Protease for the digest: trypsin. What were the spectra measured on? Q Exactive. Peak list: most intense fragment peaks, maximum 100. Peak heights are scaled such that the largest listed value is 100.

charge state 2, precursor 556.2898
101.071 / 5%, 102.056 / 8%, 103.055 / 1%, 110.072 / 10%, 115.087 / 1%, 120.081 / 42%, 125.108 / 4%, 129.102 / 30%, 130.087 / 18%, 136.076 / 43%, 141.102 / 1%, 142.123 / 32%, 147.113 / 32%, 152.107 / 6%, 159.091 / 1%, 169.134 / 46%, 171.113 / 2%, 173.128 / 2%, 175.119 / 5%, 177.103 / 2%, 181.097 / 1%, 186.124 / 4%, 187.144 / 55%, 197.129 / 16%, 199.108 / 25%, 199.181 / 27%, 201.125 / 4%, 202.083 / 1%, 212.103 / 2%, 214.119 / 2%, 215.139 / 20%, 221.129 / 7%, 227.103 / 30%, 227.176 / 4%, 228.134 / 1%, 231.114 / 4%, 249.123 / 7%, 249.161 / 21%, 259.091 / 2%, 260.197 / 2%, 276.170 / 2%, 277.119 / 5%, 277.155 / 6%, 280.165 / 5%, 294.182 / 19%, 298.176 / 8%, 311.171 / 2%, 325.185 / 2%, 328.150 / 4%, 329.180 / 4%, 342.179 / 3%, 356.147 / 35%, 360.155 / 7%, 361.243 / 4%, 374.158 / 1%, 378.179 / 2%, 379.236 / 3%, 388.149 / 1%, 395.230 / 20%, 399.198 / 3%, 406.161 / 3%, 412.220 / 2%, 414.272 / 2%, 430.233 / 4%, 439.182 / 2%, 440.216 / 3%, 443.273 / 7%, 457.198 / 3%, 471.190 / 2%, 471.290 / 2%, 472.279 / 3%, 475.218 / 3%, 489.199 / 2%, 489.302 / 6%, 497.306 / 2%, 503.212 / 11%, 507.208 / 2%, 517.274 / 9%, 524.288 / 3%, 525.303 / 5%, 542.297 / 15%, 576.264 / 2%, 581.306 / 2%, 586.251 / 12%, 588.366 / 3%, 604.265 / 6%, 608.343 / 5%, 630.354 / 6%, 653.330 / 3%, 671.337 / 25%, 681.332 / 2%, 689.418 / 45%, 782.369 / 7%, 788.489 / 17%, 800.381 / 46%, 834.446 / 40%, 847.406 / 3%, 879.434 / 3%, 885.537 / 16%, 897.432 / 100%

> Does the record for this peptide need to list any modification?
Modifications to report: none.

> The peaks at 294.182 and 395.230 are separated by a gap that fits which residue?
The match is threonine (T): gap 101.048, residue mass 101.048.

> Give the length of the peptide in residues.
9 residues.

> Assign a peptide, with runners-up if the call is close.
- ITPEEFTFK | 99%

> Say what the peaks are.
102.056: E immonium, 120.081: F immonium, 129.102: y1-18, 130.087: y1-17, 147.113: y1, 187.144: a2, 197.129: b2-18, 215.139: b2, 276.170: y2-18, 277.155: y2-17, 294.182: y2, 328.150: internal TPE, 356.147: internal PEE, 388.149: internal EEF-18, 395.230: y3, 406.161: internal EEF, 440.216: y7-18^2, 503.212: internal PEEF, 507.208: internal EEFT, 524.288: y4-18, 542.297: y4, 604.265: internal PEEFT, 653.330: y5-18, 671.337: y5, 782.369: y6-18, 800.381: y6, 879.434: y7-18, 897.432: y7
Further peaks fit a co-eluting peptide: LLPVTVQTLK (2+), giving 227.176: b2, 260.197: y2, 361.243: y3, 489.302: y4, 689.418: y6, 788.489: y7, 885.537: y8